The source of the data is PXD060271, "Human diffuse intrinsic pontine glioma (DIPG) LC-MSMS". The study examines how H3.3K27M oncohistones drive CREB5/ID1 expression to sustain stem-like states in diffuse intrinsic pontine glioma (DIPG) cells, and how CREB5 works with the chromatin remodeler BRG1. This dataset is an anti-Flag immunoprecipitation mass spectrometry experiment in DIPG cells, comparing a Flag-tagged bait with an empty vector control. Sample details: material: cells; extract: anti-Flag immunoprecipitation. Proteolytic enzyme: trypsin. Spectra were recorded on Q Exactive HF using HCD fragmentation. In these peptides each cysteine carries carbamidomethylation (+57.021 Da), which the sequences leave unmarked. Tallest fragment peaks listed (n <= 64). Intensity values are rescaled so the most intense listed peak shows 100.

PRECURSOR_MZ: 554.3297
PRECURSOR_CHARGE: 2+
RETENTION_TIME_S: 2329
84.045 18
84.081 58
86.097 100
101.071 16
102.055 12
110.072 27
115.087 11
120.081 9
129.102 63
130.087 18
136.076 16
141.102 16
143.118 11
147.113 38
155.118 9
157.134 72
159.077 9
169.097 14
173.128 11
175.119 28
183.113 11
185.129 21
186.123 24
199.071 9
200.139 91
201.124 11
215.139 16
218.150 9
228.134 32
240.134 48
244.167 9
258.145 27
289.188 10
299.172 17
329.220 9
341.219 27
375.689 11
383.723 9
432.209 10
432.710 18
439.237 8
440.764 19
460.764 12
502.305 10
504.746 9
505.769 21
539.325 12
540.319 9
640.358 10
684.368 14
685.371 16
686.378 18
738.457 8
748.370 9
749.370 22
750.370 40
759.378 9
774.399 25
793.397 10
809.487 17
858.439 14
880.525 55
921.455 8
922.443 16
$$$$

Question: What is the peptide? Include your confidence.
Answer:
#1 NIAAAKPTPPK 99%

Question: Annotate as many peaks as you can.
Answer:
- y1, 147.113
- y2, 244.167
- y3, 341.219
- y5, 539.325
- y7, 738.457
- y8, 809.487
- y9, 880.525
- y9++, 440.764
- b2, 228.134
- b3, 299.172
- y1-H2O, 129.102
- y1-NH3, 130.087
- a2, 200.139
- imm(K-NH3), 84.081
- imm(L/I), 86.097

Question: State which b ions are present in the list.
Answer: b2 and b3.

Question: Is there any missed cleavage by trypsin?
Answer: Missed cleavages: none.

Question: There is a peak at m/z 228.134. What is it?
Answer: m/z 228.134 represents b2, namely the first 2 residues (NI), charge 1+.